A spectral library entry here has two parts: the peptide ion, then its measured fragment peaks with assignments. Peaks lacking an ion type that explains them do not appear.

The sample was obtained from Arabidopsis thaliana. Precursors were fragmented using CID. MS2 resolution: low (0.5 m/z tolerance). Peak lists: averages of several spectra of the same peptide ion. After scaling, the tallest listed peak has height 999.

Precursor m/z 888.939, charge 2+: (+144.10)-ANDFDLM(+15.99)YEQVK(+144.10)
[
> 445.22 893 "b3"
> 707.33 999 "b5"
> 810.48 334 "y5"
> 967.43 243 "b7"
> 1070.55 623 "y7"
> 1071.57 306 "y7 M+1"
> 1332.66 769 "y9"
> 1333.66 423 "y9 M+1"
> 1387.62 158 "b10"
> 1486.66 305 "b11"
> 1487.69 219 "b11 M+1"
> 1561.72 112 "y11"
]
Chance of being right: 99%

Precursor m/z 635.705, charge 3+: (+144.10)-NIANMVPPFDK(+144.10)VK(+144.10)
[
> 291.32 20 "y1"
> 557.38 90 "b4"
> 560.02 999 "y7²⁺"
> 609.58 79 "y8²⁺"
> 662.55 25 "y3"
> 688.44 179 "b5"
> 787.48 220 "b6"
> 788.49 83 "b6 M+1"
> 1021.64 40 "y6"
> 1118.72 140 "y7"
> 1119.70 72 "y7 M+1"
]
Chance of being right: 99%